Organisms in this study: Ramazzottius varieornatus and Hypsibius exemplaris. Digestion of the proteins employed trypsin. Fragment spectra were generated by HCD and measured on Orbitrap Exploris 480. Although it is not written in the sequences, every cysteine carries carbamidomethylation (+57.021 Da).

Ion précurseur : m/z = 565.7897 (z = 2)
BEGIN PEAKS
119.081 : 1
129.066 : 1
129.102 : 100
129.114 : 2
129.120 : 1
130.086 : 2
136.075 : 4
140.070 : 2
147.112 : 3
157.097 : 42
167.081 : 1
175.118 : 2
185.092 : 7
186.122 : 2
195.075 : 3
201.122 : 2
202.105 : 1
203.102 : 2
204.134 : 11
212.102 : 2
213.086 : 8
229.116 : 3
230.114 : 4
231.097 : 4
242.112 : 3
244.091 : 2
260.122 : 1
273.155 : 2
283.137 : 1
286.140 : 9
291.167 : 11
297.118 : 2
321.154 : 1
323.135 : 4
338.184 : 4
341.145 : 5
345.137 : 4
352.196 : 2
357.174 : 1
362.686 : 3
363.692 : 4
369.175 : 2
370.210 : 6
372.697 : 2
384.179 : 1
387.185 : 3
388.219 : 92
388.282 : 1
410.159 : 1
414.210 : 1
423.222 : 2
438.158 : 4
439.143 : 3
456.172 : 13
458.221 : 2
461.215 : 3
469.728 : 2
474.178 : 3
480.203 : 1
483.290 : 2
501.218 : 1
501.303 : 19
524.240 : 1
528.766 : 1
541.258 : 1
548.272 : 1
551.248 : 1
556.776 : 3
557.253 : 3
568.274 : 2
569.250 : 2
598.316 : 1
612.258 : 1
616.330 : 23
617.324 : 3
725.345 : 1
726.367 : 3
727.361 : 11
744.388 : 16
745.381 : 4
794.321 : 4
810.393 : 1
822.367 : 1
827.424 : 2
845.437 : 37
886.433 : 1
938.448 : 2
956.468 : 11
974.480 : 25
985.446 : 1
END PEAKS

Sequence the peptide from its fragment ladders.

With m/z 565.7897 and charge 2+, the precursor has a neutral mass of 1129.565 Da.

y series from the C-terminal end, starting value H2O + H+ (19.018):
y1 147.112: +128.094 = K
y2 204.134: +57.022 = G
y3 291.167: +87.033 = S
y4 388.219: +97.052 = P
y5 501.303: +113.084 = L/I
y6 616.330: +115.027 = D
y7 744.388: +128.058 = Q
y8 845.437: +101.049 = T
y9 974.480: +129.043 = E
Going from the last y ion to the whole peptide (MH+): 156.09 = a gap that could be R, or G + V

b-ion ladder, read starting at the N-terminus, from a single proton (1.007):
b 157.097: +156.090 = a gap that could be R, or G + V
b 286.140: +129.043 = E
b 387.185: +101.045 = T

Reading, N- to C-terminus: [156.090 Da]ETQDLPSGK (unresolved stretches are given as masses). L stands for leucine or isoleucine, which have the same mass.

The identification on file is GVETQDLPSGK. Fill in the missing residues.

156.090 Da is GV, whose residues add up to 156.090.
Total: 1129.562 Da calculated, 1129.565 Da from the precursor.

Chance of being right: 99%
Peaks accounted for:
147.112  y1
204.134  y2
291.167  y3
388.219  y4
501.303  y5
616.330  y6
744.388  y7
372.697  y7 2+
845.437  y8
423.222  y8 2+
974.480  y9
157.097  b2
286.140  b3
387.185  b4
130.086  y1-NH3
186.122  y2-H2O
273.155  y3-H2O
370.210  y4-H2O
483.290  y5-H2O
598.316  y6-H2O
727.361  y7-NH3
363.692  y7-H2O 2+
827.424  y8-H2O
956.468  y9-H2O
528.766  y10-NH3 2+
369.175  b4-H2O
612.258  b6-H2O
725.345  b7-H2O
129.102  a2
167.081  int. PS-H2O
185.092  int. PS
203.102  int. ET-CO
212.102  int. TQ-H2O
213.086  int. ET-H2O
230.114  int. TQ
231.097  int. ET
242.112  int. PSG
244.091  int. QD
357.174  int. QDL